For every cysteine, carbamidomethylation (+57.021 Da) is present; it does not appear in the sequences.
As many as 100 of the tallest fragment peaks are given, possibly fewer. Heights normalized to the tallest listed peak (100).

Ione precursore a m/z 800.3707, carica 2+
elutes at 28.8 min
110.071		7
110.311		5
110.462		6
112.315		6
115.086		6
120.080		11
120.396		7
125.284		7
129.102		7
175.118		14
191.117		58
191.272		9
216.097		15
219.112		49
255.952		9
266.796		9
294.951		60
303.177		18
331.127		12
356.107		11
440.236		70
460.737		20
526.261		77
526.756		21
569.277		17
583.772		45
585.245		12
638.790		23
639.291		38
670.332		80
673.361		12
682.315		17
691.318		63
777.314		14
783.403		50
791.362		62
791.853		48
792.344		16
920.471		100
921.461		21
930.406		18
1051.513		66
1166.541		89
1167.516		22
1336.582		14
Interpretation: AFSQN(deam)MHLTEHQR
Probability correct: 99%
Alternative assignments: none
Formula: C67H102N22O22S
Matched intensity: 80%
Bond coverage: 10 of 12
Identified fragments:
110.071  H immonium
120.080  F immonium
175.118  y1
191.117  a2
216.097  int(SQ)
219.112  b2
303.177  y2
331.127  int(SQN(deam))
440.236  y3
460.737  y7++
526.261  y8++
569.277  y4
583.772  y9++
638.790  y10-H2O++
639.291  y10-NH3++
670.332  y5
682.315  y11-H2O++
691.318  y11++
783.403  y6
791.362  p-H2O++
791.853  p-NH3++
920.471  y7
930.406  b8
1051.513  y8
1166.541  y9

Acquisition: Species of origin: Homo sapiens. Digest: trypsin. Ion dissociation was performed by HCD.